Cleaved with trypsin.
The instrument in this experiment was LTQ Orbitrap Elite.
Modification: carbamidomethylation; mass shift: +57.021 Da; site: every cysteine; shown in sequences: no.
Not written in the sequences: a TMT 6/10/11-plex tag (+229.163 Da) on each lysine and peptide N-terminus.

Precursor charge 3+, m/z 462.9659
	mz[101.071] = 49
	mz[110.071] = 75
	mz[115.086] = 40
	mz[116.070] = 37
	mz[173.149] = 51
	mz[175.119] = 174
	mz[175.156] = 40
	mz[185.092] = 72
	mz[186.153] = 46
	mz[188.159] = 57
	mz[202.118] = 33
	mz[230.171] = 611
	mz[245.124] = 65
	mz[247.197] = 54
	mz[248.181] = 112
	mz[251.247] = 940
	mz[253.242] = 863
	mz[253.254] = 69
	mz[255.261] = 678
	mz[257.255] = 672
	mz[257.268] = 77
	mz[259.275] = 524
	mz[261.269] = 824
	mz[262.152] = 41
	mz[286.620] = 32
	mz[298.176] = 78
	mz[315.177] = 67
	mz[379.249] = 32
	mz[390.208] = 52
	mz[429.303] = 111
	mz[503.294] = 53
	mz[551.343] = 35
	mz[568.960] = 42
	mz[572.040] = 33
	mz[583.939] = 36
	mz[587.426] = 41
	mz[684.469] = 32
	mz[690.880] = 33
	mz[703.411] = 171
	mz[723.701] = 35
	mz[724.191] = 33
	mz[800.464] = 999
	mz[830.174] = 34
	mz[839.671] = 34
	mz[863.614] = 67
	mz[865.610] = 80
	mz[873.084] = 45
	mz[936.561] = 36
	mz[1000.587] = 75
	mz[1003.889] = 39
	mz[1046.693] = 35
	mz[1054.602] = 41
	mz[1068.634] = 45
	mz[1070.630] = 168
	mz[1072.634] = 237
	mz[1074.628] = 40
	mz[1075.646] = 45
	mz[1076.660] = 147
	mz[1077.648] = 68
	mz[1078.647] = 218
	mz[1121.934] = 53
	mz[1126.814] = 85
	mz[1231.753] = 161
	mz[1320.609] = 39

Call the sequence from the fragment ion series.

Precursor record: m/z 462.9659 | charge 3+ | neutral mass 1385.876 Da.

y fragments, read from the C-terminus, starting with one water and one proton (19.018):
y1 175.119: +156.101 = R
y2 262.152: +87.033 = S
y3 390.208: +128.056 = Q
y4 503.294: +113.086 = L/I
y6 703.411: +200.117 = perhaps L/I + S, or T + V (order unknown)
y7 800.464: +97.053 = P
Step from the final y ion to the whole peptide (MH+): 586.42 = K(+229.16) with the terminal +229.16

From these steps alone: KP[200.117 Da]LQSR. Leu and Ile weigh the same, so both are written L.

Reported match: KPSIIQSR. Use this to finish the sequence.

Gap 200.117 -> SI (200.116)
Its calculated mass is 1385.876 Da, and the precursor gives 1385.876.

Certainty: high
Ions assigned: 101.071 = imm. Q; 175.119 = y1; 230.171 = whole tag; 245.124 = y2-NH3; 262.152 = y2; 390.208 = y3; 503.294 = y4; 587.426 = b1; 703.411 = y6; 800.464 = y7